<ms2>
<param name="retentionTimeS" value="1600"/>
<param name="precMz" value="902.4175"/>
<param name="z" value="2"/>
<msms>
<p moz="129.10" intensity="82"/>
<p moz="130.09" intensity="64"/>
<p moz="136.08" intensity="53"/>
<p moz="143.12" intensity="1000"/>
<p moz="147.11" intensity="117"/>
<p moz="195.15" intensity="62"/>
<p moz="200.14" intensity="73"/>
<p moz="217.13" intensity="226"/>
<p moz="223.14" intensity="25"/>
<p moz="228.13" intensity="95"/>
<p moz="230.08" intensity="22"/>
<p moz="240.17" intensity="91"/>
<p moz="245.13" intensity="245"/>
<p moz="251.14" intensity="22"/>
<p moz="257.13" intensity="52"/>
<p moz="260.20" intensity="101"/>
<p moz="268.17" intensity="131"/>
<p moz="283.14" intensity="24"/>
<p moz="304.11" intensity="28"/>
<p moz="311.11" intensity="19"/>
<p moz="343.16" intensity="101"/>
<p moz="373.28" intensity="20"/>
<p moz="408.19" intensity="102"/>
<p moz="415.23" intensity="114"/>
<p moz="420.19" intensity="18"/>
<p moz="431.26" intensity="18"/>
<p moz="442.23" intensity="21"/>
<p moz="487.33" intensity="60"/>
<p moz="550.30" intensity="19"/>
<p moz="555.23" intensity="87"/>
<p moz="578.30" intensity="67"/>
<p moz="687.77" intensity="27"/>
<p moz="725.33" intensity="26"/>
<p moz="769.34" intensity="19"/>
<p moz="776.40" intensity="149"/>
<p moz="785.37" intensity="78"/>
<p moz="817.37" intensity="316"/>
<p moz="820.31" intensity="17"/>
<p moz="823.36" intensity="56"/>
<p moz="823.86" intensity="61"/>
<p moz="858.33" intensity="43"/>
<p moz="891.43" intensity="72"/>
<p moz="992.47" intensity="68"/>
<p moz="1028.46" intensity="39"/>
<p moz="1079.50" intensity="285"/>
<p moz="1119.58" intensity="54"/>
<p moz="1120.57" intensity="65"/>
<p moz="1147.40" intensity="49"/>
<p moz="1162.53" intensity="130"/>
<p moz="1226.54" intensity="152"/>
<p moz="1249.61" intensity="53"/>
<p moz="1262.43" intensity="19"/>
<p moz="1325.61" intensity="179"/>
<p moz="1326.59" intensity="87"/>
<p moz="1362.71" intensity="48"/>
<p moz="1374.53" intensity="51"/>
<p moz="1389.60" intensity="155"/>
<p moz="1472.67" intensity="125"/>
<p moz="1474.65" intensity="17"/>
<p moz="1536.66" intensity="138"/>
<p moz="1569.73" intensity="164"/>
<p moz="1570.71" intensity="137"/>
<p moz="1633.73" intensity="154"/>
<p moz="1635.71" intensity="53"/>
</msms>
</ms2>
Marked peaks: y1-H2O = 129.10; y1-NH3 = 130.09; immonium Y = 136.08; a1 = 143.12; y1 = 147.11; internal-NL-CO = 200.14; internal-PF-CO = 217.13; internal-NL = 228.13; a2 = 240.17; internal-PF = 245.13; y2 = 260.20; b2 = 268.17; internal-YM(ox) = 311.11; y3 = 373.28; internal-PFY = 408.19; b3 = 415.23; y4 = 487.33; a4 = 550.30; internal-PFYM(ox) = 555.23; b4 = 578.30; b5 = 725.33; y6 = 776.40; y13-CH4SO(2+) = 785.37; y13(2+) = 817.37; y7 = 891.43; y8 = 992.47; y9 = 1079.50; y10 = 1226.54; y11-CH4SO = 1325.61; y11 = 1389.60; y12-CH4SO = 1472.67; y12 = 1536.66; y13-CH4SO = 1569.73; y13 = 1633.73
Plausible peptides:
1. (cam)-IPFYM(ox)STDC(cam)ENLLK [moderate, 75%]
2. something else [very low, 25%]

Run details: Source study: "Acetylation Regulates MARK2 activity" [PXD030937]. The sample originates from Homo sapiens. Digestion of the proteins employed trypsin. The instrument in this experiment was Q Exactive HF; ions were fragmented by HCD.